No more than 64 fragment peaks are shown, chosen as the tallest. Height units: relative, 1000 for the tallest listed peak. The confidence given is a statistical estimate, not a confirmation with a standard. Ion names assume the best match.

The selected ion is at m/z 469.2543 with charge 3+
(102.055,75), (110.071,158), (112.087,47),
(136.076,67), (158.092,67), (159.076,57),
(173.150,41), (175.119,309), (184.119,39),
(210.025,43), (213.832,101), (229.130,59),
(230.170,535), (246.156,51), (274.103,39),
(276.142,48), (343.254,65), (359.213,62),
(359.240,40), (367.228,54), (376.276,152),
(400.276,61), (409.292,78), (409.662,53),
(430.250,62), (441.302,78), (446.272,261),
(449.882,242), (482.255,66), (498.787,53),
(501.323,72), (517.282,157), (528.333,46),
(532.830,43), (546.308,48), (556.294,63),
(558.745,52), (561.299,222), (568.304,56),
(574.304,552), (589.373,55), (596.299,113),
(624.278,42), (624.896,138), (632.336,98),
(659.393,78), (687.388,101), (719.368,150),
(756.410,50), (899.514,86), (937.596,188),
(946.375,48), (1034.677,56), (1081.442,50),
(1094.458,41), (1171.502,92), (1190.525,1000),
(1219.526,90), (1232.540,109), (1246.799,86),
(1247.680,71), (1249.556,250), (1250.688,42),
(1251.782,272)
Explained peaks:
175.119: y1
246.156: y2
359.240: y3
446.272: y4
561.299: y5
632.336: y6
719.368: y7
359.213: b1
430.250: b2
517.282: b3
574.304: b4
687.388: b5
158.092: y1-NH3
229.130: y2-NH3
556.294: b4-H2O
756.410: b6-H2O
546.308: a4
659.393: a5
274.103: SAD internal
102.055: immonium E
112.087: immonium R-NH3
230.170: intact tag
Candidate peptides:
1. [+229.1629]-EASGLSADSLAR - 0.99
Modifications: a TMT 6/10/11-plex tag on the N-terminus
Elemental formula: C55[13C]4H101N16[15N]O22
Mass error: -0.1 ppm
Backbone bonds with an ion: 11 of 11
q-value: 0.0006
From protein: Epithelial splicing regulatory protein 2 (ESRP2, Q9H6T0)
Taxon: Homo sapiens
Neutral mass: 1404.741 Da
Order taken from the database: none

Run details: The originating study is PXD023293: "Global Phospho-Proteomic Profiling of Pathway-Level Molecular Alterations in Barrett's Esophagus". Sample source (organism): Homo sapiens. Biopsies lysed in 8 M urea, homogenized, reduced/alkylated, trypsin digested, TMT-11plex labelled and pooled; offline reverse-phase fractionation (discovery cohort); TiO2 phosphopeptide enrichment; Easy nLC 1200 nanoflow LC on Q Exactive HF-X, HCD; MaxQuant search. Experimental condition: material: esophageal biopsy; multiplexed: Barrett's esophagus, paired adjacent normal and non-Barrett's control biopsies. Peptides were generated by digestion with trypsin. Note that the instrument was Q Exactive HF-X. Multiply charged fragments may be listed at their singly charged m/z, since the data were charge-deconvoluted.